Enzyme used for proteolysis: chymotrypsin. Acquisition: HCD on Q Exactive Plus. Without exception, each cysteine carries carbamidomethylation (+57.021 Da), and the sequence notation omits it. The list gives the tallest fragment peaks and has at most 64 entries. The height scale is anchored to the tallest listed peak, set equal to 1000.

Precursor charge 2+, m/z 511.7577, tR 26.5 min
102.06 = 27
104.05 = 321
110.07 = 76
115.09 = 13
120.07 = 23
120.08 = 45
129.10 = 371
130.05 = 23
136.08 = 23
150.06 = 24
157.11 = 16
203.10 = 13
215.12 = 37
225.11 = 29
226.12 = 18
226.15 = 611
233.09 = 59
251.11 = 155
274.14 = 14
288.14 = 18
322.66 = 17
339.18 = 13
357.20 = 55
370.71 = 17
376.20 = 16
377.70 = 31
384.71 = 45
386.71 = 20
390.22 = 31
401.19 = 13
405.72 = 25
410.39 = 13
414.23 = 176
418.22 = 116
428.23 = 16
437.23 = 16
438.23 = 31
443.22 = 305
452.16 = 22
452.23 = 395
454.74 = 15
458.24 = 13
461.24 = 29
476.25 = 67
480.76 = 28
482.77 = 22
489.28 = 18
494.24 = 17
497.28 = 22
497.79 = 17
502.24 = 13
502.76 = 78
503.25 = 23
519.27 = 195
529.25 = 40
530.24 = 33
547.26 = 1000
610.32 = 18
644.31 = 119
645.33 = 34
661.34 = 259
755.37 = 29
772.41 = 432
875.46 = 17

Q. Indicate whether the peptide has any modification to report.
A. No reportable modification.

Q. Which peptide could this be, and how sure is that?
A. RGGFEPKMT (99%)

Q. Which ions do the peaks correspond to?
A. y1-18 102.06 | imm M 104.05 | y1 120.07 | imm F 120.08 | int. PK 226.15 | y2-18 233.09 | y2 251.11 | b5(2+) 274.14 | b6(2+) 322.66 | int. PKM 357.20 | b7-18(2+) 377.70 | b7(2+) 386.71 | a4 390.22 | b4-17 401.19 | b4 418.22 | b8-18(2+) 443.22 | b8(2+) 452.23 | y4-18 458.24 | y4 476.25 | precursor-18(2+) 502.76 | precursor-17(2+) 503.25 | a5 519.27 | b5-18 529.25 | b5-17 530.24 | b5 547.26 | b6 644.31 | b7 772.41